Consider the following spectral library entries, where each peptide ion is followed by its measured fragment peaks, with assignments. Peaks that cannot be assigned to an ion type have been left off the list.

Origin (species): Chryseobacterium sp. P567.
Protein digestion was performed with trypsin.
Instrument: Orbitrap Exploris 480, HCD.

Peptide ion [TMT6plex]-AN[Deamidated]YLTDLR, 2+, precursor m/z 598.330
112.087 2 Imm-R-NH3
136.076 2 Imm-Y
158.092 5 y1-NH3
175.119 22 y1
217.082 1 int TD
230.170 14 cleaved tag
271.176 8 y2-NH3
273.212 5 a1
288.203 100 y2
301.207 10 b1
330.166 1 int LTD
386.204 1 y3-NH3
416.234 61 b2
487.251 1 y4-NH3
579.297 11 b3
589.324 2 precursor-H2O 2+
617.359 1 y5
664.385 1 a4
692.381 5 b4
763.398 1 y6-NH3
775.417 1 b5-H2O
780.424 29 y6
793.427 2 b5
877.439 1 y7-H2O
878.423 2 y7-NH3
890.444 2 b6-H2O
895.450 7 y7
908.454 41 b6
Posterior probability: 99%

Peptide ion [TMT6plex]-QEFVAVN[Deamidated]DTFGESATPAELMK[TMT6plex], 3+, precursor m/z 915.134
120.081 69 Imm-F
141.102 10 int PA-CO
143.118 7 int VA-CO
169.097 13 int PA
171.113 10 int VA
187.071 13 int GE
205.097 7 int FG
217.082 7 int DT
230.170 62 cleaved tag
270.145 7 int ATP
298.139 27 int PAE
330.129 7 int VN[Deamidated]D
334.141 8 int FGE
358.230 12 b1
376.276 77 y1
459.273 11 y6 2+
487.268 14 b2
507.317 42 y2
620.400 30 y3
634.340 27 b3
733.408 65 b4
749.441 28 y4
804.443 77 b5
820.482 15 y5
903.513 49 b6
917.532 100 y6
1089.618 8 y8
1090.619 9 y8 M+1
1133.569 28 b8
1176.650 8 y9
1216.608 16 b9-H2O
1234.617 20 b9
1362.711 8 y11
Posterior probability: 95%

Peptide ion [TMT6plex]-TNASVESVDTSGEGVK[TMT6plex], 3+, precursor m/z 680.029
159.112 7 int SV-CO
171.076 21 int TS-H2O
187.072 9 int GE
187.108 9 int SV
189.087 8 int TS
199.071 16 int ES-H2O
217.082 15 int ES
230.170 77 cleaved tag
244.092 9 int GEG
274.104 9 int SGE
376.275 100 y1
445.262 13 b2
475.344 28 y2
516.297 19 b3
532.365 55 y3
585.318 18 b4-H2O
603.331 93 b4
661.406 17 y4
702.398 32 b5
718.429 25 y5
805.459 15 y6
831.440 34 b6
900.461 25 b7-H2O
906.512 12 y7
918.473 32 b7
1021.534 11 y8
1132.568 15 b9
Posterior probability: 99%

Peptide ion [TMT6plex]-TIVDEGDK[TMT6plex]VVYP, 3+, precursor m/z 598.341
116.070 74 y1
136.076 59 Imm-Y
230.170 39 cleaved tag
245.077 6 int DE
279.134 30 y2
331.218 8 b1
429.338 4 int K[TMT6plex]V-CO
444.302 19 b2
457.334 3 int K[TMT6plex]V
473.291 3 int DK[TMT6plex]
530.313 12 int GDK[TMT6plex]
543.370 18 b3
556.403 3 int K[TMT6plex]VV
629.382 3 int GDK[TMT6plex]V
649.871 5 b8-H2O 2+
658.396 33 b4
658.876 100 b8 2+
708.410 81 b9 2+
757.944 43 b10 2+
787.438 6 b5
839.478 4 b11 2+
959.487 18 b7
Posterior probability: 99%